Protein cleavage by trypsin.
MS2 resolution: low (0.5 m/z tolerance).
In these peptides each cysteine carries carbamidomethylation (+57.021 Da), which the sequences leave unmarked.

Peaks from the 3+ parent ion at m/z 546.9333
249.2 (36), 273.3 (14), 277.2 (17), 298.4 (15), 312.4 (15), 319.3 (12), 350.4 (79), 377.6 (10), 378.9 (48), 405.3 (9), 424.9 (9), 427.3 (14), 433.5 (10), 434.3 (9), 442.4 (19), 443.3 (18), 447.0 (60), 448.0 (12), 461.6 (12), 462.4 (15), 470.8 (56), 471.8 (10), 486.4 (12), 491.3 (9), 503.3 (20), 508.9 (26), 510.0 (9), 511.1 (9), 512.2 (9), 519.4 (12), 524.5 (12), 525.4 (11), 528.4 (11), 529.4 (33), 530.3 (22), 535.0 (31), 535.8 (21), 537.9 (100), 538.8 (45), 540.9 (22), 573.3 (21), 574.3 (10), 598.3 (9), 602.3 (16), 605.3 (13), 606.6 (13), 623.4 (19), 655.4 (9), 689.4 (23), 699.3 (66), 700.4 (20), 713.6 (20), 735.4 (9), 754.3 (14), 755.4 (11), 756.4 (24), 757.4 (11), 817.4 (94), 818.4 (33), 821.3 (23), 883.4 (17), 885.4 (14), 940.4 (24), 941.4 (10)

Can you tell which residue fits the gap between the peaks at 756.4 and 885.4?
The residue mass of glutamate (E) is 129.0, which matches the gap of 129.0.

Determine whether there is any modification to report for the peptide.
Nope.

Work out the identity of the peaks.
mz,ion
350.4,y7^2
699.3,y7
470.8,b9^2
378.9,y8^2
508.9,y10^2
940.4,b9
756.4,y8
689.4,b14^2
700.4,y7 M+1
442.4,b8^2
623.4,b6
883.4,b8
602.3,y6
312.4,b6^2
273.3,y5^2
427.3,b4
885.4,y9
754.3,b7
605.3,b6-H2O
319.3,y3
519.4,b10^2
757.4,y8 M+1
941.4,b9 M+1

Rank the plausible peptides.
KSPNPVMEGPGPEGSR
Assignment confidence: confident, 99%

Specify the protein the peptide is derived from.
Coronin (A0A8W8L221), residues 718 to 733 (not unique: other genes encoding it, 8).

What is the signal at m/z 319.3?
Ion: y3. m/z: 319.3. Corresponds to the last 3 residues (GSR), charge 1+.

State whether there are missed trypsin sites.
Yes, 1; the enzyme did not cut after K1.

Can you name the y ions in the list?
y3, y5, y6, y7, y8, y9 and y10.